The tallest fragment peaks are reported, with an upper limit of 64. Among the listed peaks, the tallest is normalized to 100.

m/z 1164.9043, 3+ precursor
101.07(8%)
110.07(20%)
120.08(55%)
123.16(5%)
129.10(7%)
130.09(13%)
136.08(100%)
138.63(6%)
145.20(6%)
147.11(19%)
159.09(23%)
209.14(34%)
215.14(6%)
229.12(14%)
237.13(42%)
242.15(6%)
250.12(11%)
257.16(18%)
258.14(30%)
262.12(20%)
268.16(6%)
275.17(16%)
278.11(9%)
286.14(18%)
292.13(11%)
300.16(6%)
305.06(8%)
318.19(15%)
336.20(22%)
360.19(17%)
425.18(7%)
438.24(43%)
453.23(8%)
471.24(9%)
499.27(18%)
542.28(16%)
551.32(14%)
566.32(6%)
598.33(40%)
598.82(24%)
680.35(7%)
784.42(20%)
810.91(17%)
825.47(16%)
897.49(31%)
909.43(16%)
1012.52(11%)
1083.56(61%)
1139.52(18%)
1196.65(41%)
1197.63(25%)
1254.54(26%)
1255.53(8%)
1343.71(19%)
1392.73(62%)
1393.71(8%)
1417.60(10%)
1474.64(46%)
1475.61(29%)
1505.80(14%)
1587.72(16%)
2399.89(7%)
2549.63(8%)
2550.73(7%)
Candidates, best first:
1. HVVYVWIDALFNYLTALGYDTENDELYQK - 99%
Precursor mass error: -0.4 ppm
Explained intensity: 79%
Cleavages seen: 22 of 28
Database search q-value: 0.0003
From protein: Methionine--tRNA ligase (metG, P37465)
Organism: Bacillus subtilis
Precursor neutral mass: 3491.691 Da
Order not fixed by the main ion series: H1-V2, N12-Y13, L14-A16, T21-E22, N23-D24
Labelled peaks:
101.07(8%) <Imm-Q>
110.07(20%) <Imm-H>
120.08(55%) <Imm-F>
123.16(5%) <unassigned>
129.10(7%) <y1-H2O>
130.09(13%) <y1-NH3>
136.08(100%) <Imm-Y>
138.63(6%) <unassigned>
145.20(6%) <unassigned>
147.11(19%) <y1>
159.09(23%) <Imm-W>
209.14(34%) <a2>
215.14(6%) <internal LT>
229.12(14%) <internal ID>
237.13(42%) <b2>
242.15(6%) <internal ALG>
250.12(11%) <internal NY-CO>
257.16(18%) <y2-H2O>
258.14(30%) <y2-NH3>
262.12(20%) <internal FN>
268.16(6%) <unassigned>
275.17(16%) <y2>
278.11(9%) <internal NY>
286.14(18%) <unassigned>
292.13(11%) <internal YQ>
300.16(6%) <internal IDA>
305.06(8%) <unassigned>
318.19(15%) <b3-H2O>
336.20(22%) <b3>
360.19(17%) <unassigned>
425.18(7%) <internal FNY>
438.24(43%) <y3>
453.23(8%) <unassigned>
471.24(9%) <unassigned>
499.27(18%) <b4>
542.28(16%) <b9++>
551.32(14%) <y4>
566.32(6%) <unassigned>
598.33(40%) <b5>
598.82(24%) <b10++>
680.35(7%) <y5>
784.42(20%) <b6>
810.91(17%) <b13++>
825.47(16%) <unassigned>
897.49(31%) <b7>
909.43(16%) <y7>
1012.52(11%) <b8>
1083.56(61%) <b9>
1139.52(18%) <y9>
1196.65(41%) <b10>
1197.63(25%) <unassigned>
1254.54(26%) <y10>
1255.53(8%) <unassigned>
1343.71(19%) <b11>
1392.73(62%) <unassigned>
1393.71(8%) <unassigned>
1417.60(10%) <y11>
1474.64(46%) <y12>
1475.61(29%) <unassigned>
1505.80(14%) <unassigned>
1587.72(16%) <y13>
2399.89(7%) <unassigned>
2549.63(8%) <unassigned>
2550.73(7%) <unassigned>

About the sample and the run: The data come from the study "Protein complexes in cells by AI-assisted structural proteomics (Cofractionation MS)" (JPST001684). The material is from Bacillus subtilis subsp. subtilis str. 168. Experimental condition: strain: 168. Digestion: trypsin. The instrument in this experiment was Q Exactive.